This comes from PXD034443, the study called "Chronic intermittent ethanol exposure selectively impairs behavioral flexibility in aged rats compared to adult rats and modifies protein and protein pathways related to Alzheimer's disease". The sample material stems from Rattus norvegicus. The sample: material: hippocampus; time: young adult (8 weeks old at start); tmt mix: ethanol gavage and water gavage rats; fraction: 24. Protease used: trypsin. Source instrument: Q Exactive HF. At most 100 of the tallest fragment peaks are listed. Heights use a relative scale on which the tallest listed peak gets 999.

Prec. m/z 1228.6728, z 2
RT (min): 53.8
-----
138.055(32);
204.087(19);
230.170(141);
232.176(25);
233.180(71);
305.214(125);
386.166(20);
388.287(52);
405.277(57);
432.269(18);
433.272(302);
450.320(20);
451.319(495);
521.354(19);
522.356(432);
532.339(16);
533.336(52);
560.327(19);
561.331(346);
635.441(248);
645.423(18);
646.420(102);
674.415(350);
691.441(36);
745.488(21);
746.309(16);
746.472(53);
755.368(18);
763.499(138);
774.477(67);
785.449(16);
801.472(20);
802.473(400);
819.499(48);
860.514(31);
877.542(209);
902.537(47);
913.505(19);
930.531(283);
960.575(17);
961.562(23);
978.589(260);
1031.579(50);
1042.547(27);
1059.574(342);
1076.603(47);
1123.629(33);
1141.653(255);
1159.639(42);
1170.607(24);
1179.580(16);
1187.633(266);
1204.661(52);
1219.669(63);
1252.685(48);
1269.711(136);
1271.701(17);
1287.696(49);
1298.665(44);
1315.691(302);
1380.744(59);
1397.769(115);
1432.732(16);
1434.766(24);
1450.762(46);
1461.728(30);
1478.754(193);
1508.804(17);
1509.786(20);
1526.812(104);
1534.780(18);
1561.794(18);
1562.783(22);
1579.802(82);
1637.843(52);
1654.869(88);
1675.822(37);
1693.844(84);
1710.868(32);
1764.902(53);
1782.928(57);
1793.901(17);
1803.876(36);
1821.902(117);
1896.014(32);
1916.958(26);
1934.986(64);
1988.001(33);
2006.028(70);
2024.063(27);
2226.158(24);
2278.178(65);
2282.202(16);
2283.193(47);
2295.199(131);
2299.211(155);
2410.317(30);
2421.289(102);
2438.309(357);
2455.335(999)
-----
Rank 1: [TMTpro]-QQLQQEQQYTNQLAK[TMTpro]
Confidence: almost certain
Mods: a TMTpro tag on the N-terminus and a TMTpro tag on K15
Theoretical neutral mass: 2455.3316 Da
Mass error: -0.2 ppm
Matched intensity: 72%
Bond coverage: 14 of 14
Protein match: Syntaxin-7 (Stx7, O70257)
Precursor neutral mass: 2455.331 Da
Explained peaks:
305.214 → tag ion
386.166 → internal QQE
405.277 → a1
433.272 → b1
451.319 → y1
522.356 → y2
533.336 → a2
561.331 → b2
635.441 → y3
646.420 → a3
674.415 → b3
745.488 → y4-H2O
746.472 → y4-NH3
763.499 → y4
774.477 → a4
785.449 → b4-NH3
802.473 → b4
860.514 → y5-NH3
877.542 → y5
902.537 → a5
913.505 → b5-NH3
930.531 → b5
960.575 → y6-H2O
961.562 → y6-NH3
978.589 → y6
1031.579 → a6
1042.547 → b6-NH3
1059.574 → b6
1141.653 → y7
1159.639 → a7
1170.607 → b7-NH3
1187.633 → b7
1219.669 → precursor-H2O++
1252.685 → y8-NH3
1269.711 → y8
1287.696 → a8
1298.665 → b8-NH3
1315.691 → b8
1380.744 → y9-NH3
1397.769 → y9
1450.762 → a9
1461.728 → b9-NH3
1478.754 → b9
1508.804 → y10-H2O
1509.786 → y10-NH3
1526.812 → y10
1561.794 → b10-H2O
1562.783 → b10-NH3
1579.802 → b10
1637.843 → y11-NH3
1654.869 → y11
1675.822 → b11-H2O
1693.844 → b11
1764.902 → y12-H2O
1782.928 → y12
1793.901 → a12
1803.876 → b12-H2O
1821.902 → b12
1896.014 → y13
1934.986 → b13
1988.001 → b14-H2O
2006.028 → b14
2024.063 → y14